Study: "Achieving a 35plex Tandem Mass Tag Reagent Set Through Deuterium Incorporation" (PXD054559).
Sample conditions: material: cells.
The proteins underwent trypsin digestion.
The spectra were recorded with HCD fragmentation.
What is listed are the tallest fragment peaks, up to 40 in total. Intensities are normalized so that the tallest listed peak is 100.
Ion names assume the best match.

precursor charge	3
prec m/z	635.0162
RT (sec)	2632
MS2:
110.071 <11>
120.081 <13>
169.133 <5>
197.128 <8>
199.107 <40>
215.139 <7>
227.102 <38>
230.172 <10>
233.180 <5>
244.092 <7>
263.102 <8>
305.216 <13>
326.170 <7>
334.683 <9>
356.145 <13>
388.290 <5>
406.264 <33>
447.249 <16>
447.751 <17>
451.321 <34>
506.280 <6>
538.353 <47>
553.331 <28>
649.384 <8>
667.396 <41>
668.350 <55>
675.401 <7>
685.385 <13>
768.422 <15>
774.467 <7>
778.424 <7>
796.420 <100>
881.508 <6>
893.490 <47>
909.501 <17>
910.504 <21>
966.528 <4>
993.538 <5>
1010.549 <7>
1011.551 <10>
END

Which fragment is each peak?
y1 +K[+304.2071] at 451.321, y2 +S at 538.353, y3 +E at 667.396, y5 +PE at 893.490, y5^2+ at 447.249, b1 +[+304.2071]-T at 406.264, b2 +F at 553.331, b4 +DQ at 796.420, b5 +L at 909.501, b6 +T at 1010.549, y3-H2O at 649.384, y4-H2O at 778.424, a4 at 768.422, a5 at 881.508, int(LT-H2O) at 197.128, int(TP) at 199.107, int(LT) at 215.139, int(PE) at 227.102, int(DQ) at 244.092, int(FD) at 263.102, int(PEE) at 356.145, immonium F at 120.081, cleaved tag at 305.216, y5^2+ 13C at 447.751

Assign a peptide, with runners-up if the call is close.
[+304.2071]-TFDQLTPEESK[+304.2071] (99%)

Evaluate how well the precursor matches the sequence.
Expected m/z 635.0150; deviation +1.9 ppm.

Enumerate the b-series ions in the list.
b1, b2, b4, b5 and b6.

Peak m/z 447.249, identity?
The peak at m/z 447.249 comes from y5^2+, that is, the last 5 residues (PEESK), charge 2+.

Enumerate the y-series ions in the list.
y1, y2, y3 and y5.